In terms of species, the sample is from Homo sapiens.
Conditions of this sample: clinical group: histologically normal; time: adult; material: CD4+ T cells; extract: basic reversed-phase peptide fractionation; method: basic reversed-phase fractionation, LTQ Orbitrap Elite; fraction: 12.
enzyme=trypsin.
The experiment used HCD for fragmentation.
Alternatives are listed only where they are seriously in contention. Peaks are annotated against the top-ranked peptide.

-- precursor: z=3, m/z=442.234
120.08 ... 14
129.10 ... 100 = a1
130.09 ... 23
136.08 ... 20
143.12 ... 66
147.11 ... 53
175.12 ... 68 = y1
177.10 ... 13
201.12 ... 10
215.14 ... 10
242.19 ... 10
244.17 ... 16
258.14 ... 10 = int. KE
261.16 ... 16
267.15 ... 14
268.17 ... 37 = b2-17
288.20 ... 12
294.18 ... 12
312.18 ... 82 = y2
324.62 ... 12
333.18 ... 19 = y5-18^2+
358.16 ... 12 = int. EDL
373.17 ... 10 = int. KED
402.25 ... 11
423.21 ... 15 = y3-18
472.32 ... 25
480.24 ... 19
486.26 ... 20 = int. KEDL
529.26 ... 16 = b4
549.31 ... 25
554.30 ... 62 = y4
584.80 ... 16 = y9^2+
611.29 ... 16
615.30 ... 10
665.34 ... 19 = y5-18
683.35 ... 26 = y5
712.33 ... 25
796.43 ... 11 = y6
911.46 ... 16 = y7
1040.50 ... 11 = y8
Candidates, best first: {"[Carbamyl]-LKEDLEIEHR": "99%"}
Modified residues: carbamylation on the N-terminus
Formula: C56H93N17O20
Calculated monoisotopic mass: 1323.6783 Da
Intensity explained: 56%
Cleavages seen: 8 of 9